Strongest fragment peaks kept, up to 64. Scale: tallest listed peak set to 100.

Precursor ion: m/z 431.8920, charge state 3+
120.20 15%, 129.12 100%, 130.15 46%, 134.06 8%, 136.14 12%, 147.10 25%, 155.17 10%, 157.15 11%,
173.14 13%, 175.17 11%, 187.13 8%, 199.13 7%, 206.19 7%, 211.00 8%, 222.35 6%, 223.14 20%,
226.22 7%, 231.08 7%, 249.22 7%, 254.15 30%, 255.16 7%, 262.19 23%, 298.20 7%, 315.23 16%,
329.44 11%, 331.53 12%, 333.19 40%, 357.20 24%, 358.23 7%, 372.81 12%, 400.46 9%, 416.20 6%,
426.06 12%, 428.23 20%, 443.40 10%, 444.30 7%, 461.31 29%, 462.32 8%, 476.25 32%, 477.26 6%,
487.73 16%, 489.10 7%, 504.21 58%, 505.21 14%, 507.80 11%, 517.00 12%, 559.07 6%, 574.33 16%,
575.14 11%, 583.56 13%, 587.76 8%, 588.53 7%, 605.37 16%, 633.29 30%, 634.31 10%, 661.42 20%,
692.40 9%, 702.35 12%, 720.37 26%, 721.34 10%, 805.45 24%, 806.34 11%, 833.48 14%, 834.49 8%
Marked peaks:
mz,ion
120.20,F immonium
129.12,a1 or y1-H2O
147.10,y1
226.22,a2
231.08,y4^2
254.15,b2
262.19,y2
315.23,y3-H2O
331.53,y6^2
333.19,y3
357.20,b3
358.23,b3+i
426.06,p-H2O^3
461.31,y4
462.32,y4+i
476.25,a4
504.21,b4
505.21,b4+i
507.80,b9-H2O^2
517.00,b9^2
574.33,y5 or b10^2
633.29,b5
634.31,b5+i
661.42,y6
702.35,b6-H2O
720.37,b6
721.34,b6+i
833.48,b7
834.49,b7+i
Candidates, best first:
1. RPCFESLKADK 99%
Modified residues: none
Calculated monoisotopic mass: 1292.6547 Da
Source protein: Afamin (AFM, P43652)
Residues: 507-517
Order taken from the database: R1-P2

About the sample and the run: Sampled organism(s): Homo sapiens. The sample: material: cerebrospinal fluid; time: first demyelinating attack. The proteins underwent trypsin digestion. Source instrument: Orbitrap Fusion. Fragments were measured at unit resolution, so match them within 0.5 m/z.